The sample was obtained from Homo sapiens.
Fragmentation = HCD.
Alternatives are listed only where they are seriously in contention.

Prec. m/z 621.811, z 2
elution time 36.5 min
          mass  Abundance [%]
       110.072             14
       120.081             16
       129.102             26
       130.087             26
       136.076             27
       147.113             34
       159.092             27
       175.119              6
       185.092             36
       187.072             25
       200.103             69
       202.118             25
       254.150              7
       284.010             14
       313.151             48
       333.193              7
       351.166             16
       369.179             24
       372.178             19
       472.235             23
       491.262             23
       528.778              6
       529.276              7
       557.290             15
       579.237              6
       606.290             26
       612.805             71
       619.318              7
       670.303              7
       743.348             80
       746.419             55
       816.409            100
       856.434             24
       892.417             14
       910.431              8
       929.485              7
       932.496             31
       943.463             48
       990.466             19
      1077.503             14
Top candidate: EGLSIHDGTWK
Probability: 0.99
Could also be: none
Mods: none | Calculated mass: 1241.6041 Da | Intensity explained: 52% | Bonds covered: 9 of 10 | From protein: Saccharopine dehydrogenase-like oxidoreductase (SCCPDH, Q8NBX0) | Position in protein: 188-198 | Observed mass: 1241.607 Da | Residues the ladder does not order: G8-T9
Peaks accounted for: {"Imm-H": 110.072, "y1-H2O+": 129.102, "y1-NH3+": 130.087, "y1+": 147.113, "Imm-W": 159.092, "b2+": 187.072, "y2+": 333.193, "b4-H2O+": 369.179, "y6++": 372.178, "y8++": 472.235, "y4+": 491.262, "y9++": 528.778, "y9++ 13C": 529.276, "y10++": 557.290, "y5+": 606.290, "parent-H2O++": 612.805, "b6-H2O+": 619.318, "y6+": 743.348, "y7+": 856.434, "b9-H2O+": 892.417, "b9+": 910.431, "y8+": 943.463}